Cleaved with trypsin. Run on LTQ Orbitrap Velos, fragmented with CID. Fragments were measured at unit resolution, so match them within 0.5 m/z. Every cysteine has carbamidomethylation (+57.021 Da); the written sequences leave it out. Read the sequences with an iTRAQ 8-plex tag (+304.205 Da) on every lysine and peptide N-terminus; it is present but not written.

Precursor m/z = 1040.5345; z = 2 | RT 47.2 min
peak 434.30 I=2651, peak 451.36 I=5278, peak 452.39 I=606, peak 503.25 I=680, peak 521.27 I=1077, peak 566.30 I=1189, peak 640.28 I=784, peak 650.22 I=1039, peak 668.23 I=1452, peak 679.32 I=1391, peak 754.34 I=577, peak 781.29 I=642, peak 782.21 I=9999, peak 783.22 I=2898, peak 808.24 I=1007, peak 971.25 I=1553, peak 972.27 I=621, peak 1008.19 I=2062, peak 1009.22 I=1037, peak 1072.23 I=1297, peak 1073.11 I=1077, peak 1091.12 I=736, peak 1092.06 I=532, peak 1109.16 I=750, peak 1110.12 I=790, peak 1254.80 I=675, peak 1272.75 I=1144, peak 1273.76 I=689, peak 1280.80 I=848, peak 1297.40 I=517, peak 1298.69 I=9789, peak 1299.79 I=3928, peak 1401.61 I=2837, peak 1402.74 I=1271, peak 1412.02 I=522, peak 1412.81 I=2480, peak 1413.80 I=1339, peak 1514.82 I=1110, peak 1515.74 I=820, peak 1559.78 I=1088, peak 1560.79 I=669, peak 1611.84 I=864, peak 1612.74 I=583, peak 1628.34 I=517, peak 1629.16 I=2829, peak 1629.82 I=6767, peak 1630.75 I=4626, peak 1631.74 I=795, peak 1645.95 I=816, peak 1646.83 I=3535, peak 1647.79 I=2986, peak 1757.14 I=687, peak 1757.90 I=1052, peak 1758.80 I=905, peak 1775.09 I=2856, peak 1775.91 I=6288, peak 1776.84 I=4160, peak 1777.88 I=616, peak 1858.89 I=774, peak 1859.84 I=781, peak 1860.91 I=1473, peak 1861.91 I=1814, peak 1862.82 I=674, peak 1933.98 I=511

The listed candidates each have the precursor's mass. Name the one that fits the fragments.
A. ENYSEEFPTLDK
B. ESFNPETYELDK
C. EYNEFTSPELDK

B, i.e. ESFNPETYELDK.

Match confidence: 0.99
Marked peaks:
- 434.30: b1
- 451.36: y1
- 452.39: y1 isotope
- 503.25: b2-H2O
- 521.27: b2
- 566.30: y2
- 640.28: a3
- 650.22: b3-H2O
- 668.23: b3
- 679.32: y3
- 754.34: a4
- 782.21: b4
- 783.22: b4 isotope
- 808.24: y4
- 971.25: y5
- 972.27: y5 isotope
- 1272.75: b8
- 1273.76: b8 isotope
- 1298.69: y8
- 1299.79: y8 isotope
- 1401.61: b9
- 1402.74: b9 isotope
- 1412.81: y9
- 1413.80: y9 isotope
- 1514.82: b10
- 1515.74: b10 isotope
- 1559.78: y10
- 1560.79: y10 isotope
- 1611.84: b11-H2O
- 1629.82: b11
- 1630.75: b11 isotope
- 1646.83: y11
- 1647.79: y11 isotope